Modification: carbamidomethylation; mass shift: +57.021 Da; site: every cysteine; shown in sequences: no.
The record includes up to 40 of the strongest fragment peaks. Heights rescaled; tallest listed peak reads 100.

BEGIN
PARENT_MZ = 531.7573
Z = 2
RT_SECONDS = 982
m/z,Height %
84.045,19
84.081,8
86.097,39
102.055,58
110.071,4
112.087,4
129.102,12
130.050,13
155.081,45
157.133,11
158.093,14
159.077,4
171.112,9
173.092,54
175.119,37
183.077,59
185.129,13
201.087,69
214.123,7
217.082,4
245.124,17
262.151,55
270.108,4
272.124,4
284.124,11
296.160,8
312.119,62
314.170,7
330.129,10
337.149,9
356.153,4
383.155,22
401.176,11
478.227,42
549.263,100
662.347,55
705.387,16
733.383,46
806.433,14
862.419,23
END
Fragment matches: 175.119 = y1 | 262.151 = y2 | 478.227 = y4 | 549.263 = y5 | 662.347 = y6 | 733.383 = y7 | 862.419 = y8 | 201.087 = b2 | 330.129 = b3 | 158.093 = y1-NH3 | 245.124 = y2-NH3 | 183.077 = b2-H2O | 312.119 = b3-H2O | 383.155 = b4-H2O | 102.055 = a1 | 173.092 = a2 | 157.133 = int(AL-CO) | 185.129 = int(AL) | 217.082 = int(TD) | 272.124 = int(AEA) | 296.160 = int(EAL-H2O) | 314.170 = int(EAL) | 84.045 = immonium E-H2O | 86.097 = immonium L/I | 112.087 = immonium R-NH3
Sequences that fit:
* EAEALATDSR | secure
PTMs: none | Calculated mass: 1061.4989 Da | Mass error: +1.1 ppm | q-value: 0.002 | Observed mass: 1061.500 Da | Specificity: one end was not made by the enzyme | Residues whose order the peaks leave open: E1-A2, T7-D8

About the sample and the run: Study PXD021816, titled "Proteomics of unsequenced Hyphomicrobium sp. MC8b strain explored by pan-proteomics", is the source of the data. Sample source (organism): Hyphomicrobium sp. MC8b. The digest was prepared with trypsin. Instrument: Q Exactive HF.